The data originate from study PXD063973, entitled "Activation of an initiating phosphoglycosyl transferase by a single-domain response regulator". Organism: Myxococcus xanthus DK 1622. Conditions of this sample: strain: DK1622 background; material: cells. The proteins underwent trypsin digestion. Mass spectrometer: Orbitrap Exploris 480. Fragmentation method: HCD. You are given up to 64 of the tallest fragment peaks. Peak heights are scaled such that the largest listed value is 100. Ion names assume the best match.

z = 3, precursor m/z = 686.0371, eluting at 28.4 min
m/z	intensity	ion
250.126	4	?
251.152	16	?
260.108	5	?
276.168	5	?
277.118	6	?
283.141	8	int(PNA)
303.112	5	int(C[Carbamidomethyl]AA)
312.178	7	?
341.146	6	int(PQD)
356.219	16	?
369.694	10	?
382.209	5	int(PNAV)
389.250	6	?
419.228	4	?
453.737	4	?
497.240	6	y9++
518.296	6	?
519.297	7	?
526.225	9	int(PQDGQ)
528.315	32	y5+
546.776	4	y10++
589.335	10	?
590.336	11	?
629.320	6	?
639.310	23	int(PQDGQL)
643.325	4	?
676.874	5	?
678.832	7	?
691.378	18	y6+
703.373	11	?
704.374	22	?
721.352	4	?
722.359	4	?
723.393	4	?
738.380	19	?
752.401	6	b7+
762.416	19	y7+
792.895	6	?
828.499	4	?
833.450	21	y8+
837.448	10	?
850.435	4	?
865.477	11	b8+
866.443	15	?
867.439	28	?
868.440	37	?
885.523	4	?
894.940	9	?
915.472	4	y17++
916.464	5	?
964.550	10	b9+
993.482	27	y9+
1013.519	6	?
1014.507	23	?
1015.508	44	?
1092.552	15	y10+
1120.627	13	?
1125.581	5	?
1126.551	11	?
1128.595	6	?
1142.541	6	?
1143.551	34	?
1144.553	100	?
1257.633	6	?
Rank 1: LIPQDGQLVVC[Carbamidomethyl]AAYPNAVK
P(correct): 0.99
Other possibilities: none found
Chemical formula: C92H150N24O27S
Theoretical neutral mass: 2055.0823 Da
Mass error: +3.5 ppm
Share of listed intensity explained: 28%
Bonds covered: 9 of 18
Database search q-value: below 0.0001
Protein match: UDP-N-acetylmuramate:L-alanyl-gamma-D-glutamyl-meso-diaminopimelate ligase (mpl, Q1DB17)
Position in protein: 212-230
Protein's organism: Myxococcus xanthus
Residues the ladder does not order: P3-Q7, P15-K19
Looks chimeric with: LIEFYNAELTR (2+, m/z 684.86): y2+ 276.168, b3+ 356.219, y3+ 389.250, y4+ 518.296, y5+ 589.335, y6+ 703.373, y7+ 866.443